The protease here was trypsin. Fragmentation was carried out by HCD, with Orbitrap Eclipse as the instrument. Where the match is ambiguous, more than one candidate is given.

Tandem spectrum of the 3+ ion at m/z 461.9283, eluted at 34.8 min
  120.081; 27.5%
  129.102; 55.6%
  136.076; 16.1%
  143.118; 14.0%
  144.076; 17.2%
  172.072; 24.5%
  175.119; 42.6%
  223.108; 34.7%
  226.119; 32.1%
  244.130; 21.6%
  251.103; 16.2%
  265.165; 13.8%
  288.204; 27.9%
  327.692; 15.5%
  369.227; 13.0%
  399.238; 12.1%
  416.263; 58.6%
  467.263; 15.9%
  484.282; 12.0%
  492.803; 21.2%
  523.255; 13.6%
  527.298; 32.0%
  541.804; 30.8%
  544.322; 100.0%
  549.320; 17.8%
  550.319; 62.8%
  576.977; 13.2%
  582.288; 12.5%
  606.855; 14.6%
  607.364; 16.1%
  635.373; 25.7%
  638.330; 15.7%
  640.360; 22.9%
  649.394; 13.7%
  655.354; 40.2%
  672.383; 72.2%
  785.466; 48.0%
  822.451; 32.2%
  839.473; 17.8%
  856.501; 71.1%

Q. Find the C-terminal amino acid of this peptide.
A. That is arginine (R).

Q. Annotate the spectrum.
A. 144.076 is a2; 172.072 is b2; 175.119 is y1; 244.130 is internal-DK; 288.204 is y2; 399.238 is y3-NH3; 416.263 is y3; 484.282 is y8-NH3++; 492.803 is y8++; 527.298 is y4-NH3; 541.804 is y9-NH3++; 544.322 is y4; 550.319 is y9++; 582.288 is b6-NH3; 606.855 is y10++; 635.373 is y11++; 655.354 is y5-NH3; 672.383 is y5; 785.466 is y6; 822.451 is b8-H2O; 839.473 is y7-NH3; 856.501 is y7

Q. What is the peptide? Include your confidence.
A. NGLDKALQQQLR [0.99]

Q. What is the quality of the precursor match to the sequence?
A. The computed m/z is 461.9283; the error is therefore 0.0 ppm.

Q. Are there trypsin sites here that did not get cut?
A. Uncut after K5; total 1.

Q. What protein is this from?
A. tRNA-dihydrouridine(47) synthase [NAD(P)(+)]-like (DUS3L, Q96G46), residues 208 to 219.